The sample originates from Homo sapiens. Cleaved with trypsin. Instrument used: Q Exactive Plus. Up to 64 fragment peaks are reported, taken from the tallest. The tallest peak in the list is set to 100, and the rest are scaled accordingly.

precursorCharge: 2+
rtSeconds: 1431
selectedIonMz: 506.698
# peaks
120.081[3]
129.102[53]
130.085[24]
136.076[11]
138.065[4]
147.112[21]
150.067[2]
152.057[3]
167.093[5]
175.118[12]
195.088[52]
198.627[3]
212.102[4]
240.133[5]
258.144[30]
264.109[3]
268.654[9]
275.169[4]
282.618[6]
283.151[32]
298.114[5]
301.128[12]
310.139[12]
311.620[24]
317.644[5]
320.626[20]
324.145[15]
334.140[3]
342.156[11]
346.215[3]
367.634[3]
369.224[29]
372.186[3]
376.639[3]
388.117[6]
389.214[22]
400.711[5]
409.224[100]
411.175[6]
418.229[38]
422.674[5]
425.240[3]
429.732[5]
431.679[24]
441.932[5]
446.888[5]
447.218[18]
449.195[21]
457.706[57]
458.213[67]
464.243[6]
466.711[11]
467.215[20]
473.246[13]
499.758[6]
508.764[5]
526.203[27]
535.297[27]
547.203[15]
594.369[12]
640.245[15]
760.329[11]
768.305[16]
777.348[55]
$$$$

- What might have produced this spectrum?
  HGFS(+79.97)DNQK (confidence 0.99)

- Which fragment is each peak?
  147.11 y1+
275.17 y2+
389.21 y3+
195.09 b2+
342.16 b3+
129.10 y1-H2O+
130.09 y1-NH3+
258.14 y2-NH3+
372.19 y3-NH3+
777.35 y7-H3PO4+
324.15 b3-H2O+
411.18 b4-H3PO4+
526.20 b5-H3PO4+
640.25 b6-H3PO4+
320.63 b6-H3PO4++
768.31 b7-H3PO4+
167.09 a2+
457.71 precursor-H3PO4++
120.08 imm(F)

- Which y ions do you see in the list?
  y1, y2 and y3.

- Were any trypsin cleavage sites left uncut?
  It has none.

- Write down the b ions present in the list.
  b2 and b3.